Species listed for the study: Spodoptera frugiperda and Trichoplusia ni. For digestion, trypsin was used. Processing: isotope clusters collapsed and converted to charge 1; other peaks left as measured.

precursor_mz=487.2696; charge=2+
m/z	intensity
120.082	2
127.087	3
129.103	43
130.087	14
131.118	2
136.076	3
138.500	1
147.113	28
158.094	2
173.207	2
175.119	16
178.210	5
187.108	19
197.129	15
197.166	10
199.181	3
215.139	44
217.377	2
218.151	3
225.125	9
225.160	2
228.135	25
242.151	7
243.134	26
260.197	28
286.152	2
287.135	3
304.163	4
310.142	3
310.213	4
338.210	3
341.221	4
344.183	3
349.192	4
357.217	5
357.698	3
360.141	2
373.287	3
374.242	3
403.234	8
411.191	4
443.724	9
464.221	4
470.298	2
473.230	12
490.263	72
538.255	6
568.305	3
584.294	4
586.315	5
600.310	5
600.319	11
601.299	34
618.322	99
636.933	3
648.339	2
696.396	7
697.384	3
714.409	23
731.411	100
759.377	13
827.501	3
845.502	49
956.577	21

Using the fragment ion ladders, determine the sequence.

A neutral mass of 972.525 Da follows from the precursor at m/z 487.2696 with charge 2+.

y ions: C-terminus first, starting mass water plus a proton (19.018):
y1 175.119: +156.101 = R
y2 304.163: +129.044 = E
y3 403.234: +99.071 = V
y4 490.263: +87.029 = S
y5 618.322: +128.059 = Q
y6 731.411: +113.089 = L/I
Step from the last y ion to MH+: 242.12 = a gap that may be E + L/I, or K + N, or N + Q (this step gives no order)

From these steps alone: <242.12>LQSVER. Leu and Ile weigh the same, so both are written L.

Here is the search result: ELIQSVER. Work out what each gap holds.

The gap of 242.12 is EL, calculated 242.127.
Calculated mass 972.524 Da; observed 972.525 Da.

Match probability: 99%
Explained peaks:
m/z 158.094: y1-NH3
m/z 175.119: y1
m/z 187.108: SV internal
m/z 215.139: a2
m/z 225.125: b2-H2O
m/z 242.151: IQ internal
m/z 243.134: b2
m/z 286.152: y2-H2O
m/z 287.135: y2-NH3
m/z 304.163: y2
m/z 338.210: b3-H2O
m/z 357.698: y6-NH3^2
m/z 403.234: y3
m/z 473.230: y4-NH3
m/z 490.263: y4
m/z 600.310: y5-H2O
m/z 601.299: y5-NH3
m/z 618.322: y5
m/z 731.411: y6